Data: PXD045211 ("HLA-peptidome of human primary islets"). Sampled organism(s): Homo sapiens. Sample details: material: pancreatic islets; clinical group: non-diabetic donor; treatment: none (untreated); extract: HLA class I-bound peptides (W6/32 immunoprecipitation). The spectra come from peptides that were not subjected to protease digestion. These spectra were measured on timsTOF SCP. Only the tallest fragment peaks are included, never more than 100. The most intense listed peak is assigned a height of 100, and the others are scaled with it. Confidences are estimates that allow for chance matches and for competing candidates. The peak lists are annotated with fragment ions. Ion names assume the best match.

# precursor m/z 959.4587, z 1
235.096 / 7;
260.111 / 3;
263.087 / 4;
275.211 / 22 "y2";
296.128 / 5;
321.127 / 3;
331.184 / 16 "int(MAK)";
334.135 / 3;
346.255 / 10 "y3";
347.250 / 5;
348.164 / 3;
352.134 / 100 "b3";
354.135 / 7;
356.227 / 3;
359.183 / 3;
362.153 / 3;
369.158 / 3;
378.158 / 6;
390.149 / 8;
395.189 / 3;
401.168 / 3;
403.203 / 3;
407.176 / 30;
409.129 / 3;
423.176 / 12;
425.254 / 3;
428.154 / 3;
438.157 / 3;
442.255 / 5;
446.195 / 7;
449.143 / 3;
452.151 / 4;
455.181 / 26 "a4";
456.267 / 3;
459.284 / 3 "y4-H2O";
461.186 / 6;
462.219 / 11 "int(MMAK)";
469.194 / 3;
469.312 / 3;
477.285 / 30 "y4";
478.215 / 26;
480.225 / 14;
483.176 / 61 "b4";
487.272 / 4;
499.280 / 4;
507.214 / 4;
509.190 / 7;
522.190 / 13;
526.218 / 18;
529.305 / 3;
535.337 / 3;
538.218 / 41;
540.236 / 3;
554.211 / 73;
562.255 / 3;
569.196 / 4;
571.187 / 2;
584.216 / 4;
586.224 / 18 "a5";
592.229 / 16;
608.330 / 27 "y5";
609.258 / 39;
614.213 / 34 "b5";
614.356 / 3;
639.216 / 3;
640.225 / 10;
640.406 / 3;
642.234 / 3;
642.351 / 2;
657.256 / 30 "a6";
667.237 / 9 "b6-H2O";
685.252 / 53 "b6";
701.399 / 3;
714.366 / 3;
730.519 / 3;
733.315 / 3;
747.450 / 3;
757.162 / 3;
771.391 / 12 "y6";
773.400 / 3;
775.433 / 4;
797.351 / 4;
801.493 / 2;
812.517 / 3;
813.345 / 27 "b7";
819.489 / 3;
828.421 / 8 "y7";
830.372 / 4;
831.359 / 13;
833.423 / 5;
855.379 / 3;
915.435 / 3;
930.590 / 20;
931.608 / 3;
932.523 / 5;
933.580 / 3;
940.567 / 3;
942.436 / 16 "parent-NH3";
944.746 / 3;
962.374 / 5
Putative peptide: MGYMMAKK
Posterior probability: 99%
Lower-ranked matches: none found
Modified residues: none
Elemental formula: C41H70N10O10S3
Calculated mass: 958.4439 Da
Precursor mass error: +7.9 ppm
Bond coverage: 7 of 7
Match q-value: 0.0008